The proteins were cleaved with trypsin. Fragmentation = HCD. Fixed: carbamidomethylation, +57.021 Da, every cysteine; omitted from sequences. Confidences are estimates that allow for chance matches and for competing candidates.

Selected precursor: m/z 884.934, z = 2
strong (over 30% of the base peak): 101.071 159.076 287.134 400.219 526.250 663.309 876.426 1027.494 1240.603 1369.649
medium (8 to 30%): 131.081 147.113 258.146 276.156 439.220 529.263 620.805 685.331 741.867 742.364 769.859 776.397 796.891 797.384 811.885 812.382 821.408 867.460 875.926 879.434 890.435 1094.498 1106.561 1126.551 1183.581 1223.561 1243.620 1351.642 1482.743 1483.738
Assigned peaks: 147.113 y1 | 276.156 y2 | 439.220 y3 | 526.250 y4 | 663.309 y5 | 776.397 y6 | 890.435 y7 | 1027.494 y8 | 1126.551 y9 | 1183.581 y10 | 1240.603 y11 | 620.805 y11²⁺ | 1369.649 y12 | 685.331 y12²⁺ | 1482.743 y13 | 741.867 y13²⁺ | 159.076 b2 | 287.134 b3 | 400.219 b4 | 529.263 b5 | 742.364 b8 | 879.434 b9 | 1106.561 b11 | 1243.620 b12 | 811.885 b15²⁺ | 258.146 y2-H2O | 1351.642 y12-H2O | 796.891 y14-H2O²⁺ | 797.384 y14-NH3²⁺ | 131.081 a2 | 875.926 precursor-H2O²⁺ | 876.426 precursor-NH3²⁺ | 101.071 imm(Q) | 812.382 b15²⁺ iso1 | 1483.738 y13 iso1
Leading candidate: SAQLEGGVHNLHSYEK (very high, 99%)
Elemental formula: C76H117N23O26
Share of listed intensity explained: 93%
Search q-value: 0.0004